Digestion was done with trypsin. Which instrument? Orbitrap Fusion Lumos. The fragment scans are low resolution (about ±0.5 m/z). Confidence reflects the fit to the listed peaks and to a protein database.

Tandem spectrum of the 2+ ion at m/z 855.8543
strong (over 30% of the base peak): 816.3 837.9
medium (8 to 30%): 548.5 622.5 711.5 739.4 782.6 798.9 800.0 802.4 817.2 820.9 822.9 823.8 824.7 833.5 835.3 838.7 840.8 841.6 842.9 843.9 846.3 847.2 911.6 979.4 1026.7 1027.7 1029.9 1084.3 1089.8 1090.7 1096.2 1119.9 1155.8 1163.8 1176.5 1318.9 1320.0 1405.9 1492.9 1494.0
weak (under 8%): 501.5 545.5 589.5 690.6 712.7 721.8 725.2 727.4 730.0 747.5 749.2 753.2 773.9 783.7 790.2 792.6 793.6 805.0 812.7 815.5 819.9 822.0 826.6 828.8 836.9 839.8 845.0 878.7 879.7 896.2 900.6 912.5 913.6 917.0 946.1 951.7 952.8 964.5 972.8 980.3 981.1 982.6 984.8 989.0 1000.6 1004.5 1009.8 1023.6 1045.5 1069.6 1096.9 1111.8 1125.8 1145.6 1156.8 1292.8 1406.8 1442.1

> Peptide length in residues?
The peptide has 14 residues.

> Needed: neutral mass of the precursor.
That works out to 1709.694 Da: (m/z − 1.00728) × 2.

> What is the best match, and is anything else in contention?
AM[Oxidation]SSYEDEAYEIMR [near certain]

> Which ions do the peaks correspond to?
548.5 (y4), 711.5 (y5), 712.7 (y5 M+1), 782.6 (y6), 783.7 (y6 M+1), 911.6 (y7 or b8-H2O), 982.6 (b9-H2O), 1000.6 (b9), 1026.7 (y8), 1027.7 (y8 M+1), 1145.6 (b10-H2O), 1155.8 (y9), 1156.8 (y9 M+1), 1163.8 (b10), 1292.8 (b11), 1318.9 (y10), 1320.0 (y10 M+1), 1405.9 (y11), 1406.8 (y11 M+1), 1492.9 (y12), 1494.0 (y12 M+1)

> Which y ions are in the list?
y4, y5, y6, y8, y9, y10, y11 and y12.